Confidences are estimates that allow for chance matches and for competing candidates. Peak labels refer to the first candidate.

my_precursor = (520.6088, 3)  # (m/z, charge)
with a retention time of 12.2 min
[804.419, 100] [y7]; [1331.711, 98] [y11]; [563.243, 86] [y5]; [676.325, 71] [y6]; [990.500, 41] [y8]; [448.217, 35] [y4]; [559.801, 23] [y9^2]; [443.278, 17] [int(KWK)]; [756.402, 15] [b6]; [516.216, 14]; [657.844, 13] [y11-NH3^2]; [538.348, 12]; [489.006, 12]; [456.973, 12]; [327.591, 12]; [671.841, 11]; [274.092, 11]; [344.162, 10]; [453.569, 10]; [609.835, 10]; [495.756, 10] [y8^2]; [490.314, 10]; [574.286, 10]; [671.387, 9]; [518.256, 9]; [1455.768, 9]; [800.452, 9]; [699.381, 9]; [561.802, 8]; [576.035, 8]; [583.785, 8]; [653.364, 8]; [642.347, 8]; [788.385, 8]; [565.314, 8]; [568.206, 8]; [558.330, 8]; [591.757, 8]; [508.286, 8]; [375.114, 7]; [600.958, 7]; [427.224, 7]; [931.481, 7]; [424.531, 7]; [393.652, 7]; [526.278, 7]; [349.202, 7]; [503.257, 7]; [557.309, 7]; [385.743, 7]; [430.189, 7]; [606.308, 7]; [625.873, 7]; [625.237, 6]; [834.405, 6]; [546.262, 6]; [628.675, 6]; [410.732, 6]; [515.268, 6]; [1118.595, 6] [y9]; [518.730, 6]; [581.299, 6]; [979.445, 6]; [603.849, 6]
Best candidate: DINVKWKIDGSER [99%]
Intensity explained: 55%; Bonds covered: 7 of 12; Measured neutral mass: 1558.805 Da

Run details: The origin of the sample is Saccharomyces cerevisiae. Sample details: genotype: wild type; method: TiO2 phospho enrichment, timsTOF Flex ddaPASEF. Digested with trypsin.